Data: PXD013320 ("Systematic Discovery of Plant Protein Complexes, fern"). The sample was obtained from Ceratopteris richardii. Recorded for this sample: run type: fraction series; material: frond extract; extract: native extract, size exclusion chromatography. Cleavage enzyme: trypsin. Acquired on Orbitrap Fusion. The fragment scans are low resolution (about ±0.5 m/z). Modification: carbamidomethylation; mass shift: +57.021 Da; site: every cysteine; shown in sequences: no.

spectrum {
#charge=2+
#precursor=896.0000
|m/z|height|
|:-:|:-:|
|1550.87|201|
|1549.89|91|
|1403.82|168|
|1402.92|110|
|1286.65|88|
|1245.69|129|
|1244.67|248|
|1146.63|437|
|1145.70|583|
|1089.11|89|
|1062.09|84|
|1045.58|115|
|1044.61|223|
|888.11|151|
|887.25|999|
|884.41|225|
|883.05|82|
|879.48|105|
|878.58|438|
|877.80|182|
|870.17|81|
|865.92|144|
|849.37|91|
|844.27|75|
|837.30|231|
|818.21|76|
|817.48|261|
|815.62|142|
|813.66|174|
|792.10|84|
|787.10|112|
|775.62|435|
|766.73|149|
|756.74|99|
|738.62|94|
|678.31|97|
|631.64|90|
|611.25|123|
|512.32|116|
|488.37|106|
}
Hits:
1. QIFGTVTTQDLVDIIK (fairly high, 90%)
Modified residues: none; Monoisotopic mass: 1789.9826 Da; Source protein: Large ribosomal subunit protein bL9c (KP509_04G054000, A0A8T2UX29); Species: Ceratopteris richardii; Stretches of unproven order: Q1-I2, G4-T5, T8-Q9, D10-V12, D13-K16
Peak annotations: 488.37 y4+; 775.62 y14++; 815.62 y7+; 887.25 parent-H2O++; 1044.61 y9+; 1045.58 y9+ 13C; 1145.70 y10+; 1146.63 y10+ 13C; 1244.67 y11+; 1245.69 y11+ 13C; 1286.65 b12-NH3+; 1402.92 y13+; 1549.89 y14+